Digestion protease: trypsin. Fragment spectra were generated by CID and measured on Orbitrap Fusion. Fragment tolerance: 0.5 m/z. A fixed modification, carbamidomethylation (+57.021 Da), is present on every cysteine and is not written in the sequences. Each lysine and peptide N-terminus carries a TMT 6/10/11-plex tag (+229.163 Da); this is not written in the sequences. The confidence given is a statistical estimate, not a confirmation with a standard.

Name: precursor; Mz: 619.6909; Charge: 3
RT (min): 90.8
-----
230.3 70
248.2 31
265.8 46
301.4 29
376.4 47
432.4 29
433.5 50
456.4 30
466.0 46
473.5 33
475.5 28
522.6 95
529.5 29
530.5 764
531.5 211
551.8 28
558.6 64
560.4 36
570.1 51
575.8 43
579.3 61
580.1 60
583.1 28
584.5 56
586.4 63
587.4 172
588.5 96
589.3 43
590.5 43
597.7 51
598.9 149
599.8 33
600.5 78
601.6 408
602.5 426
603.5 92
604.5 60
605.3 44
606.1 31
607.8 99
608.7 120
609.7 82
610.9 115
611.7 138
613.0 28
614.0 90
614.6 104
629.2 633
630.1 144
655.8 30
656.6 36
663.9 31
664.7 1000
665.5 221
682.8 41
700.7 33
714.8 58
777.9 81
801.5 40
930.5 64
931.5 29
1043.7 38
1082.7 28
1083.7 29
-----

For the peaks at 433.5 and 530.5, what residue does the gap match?
A gap of 97.0 fits proline (P), residue mass 97.1.

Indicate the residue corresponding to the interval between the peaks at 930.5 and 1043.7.
The distance between the peaks is 113.2, which fits the residue mass of leucine or isoleucine (L/I), 113.1.

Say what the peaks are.
376.4 (y1 +K); 433.5 (y2 +G); 530.5 (y3 +P); 601.6 (y4 +A); 700.7 (y5 +V); 801.5 (b6); 930.5 (b7 +E); 466.0 (b7(2+)); 1043.7 (b8 +I); 522.6 (b8(2+)); 629.2 (b10(2+) +NV); 664.7 (b11(2+) +A); 584.5 (y4-NH3); 614.0 (p-H2O(3+)); 531.5 (y3+i); 931.5 (b7+i)

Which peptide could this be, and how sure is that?
1. SGDVNVEINVAPGK 99%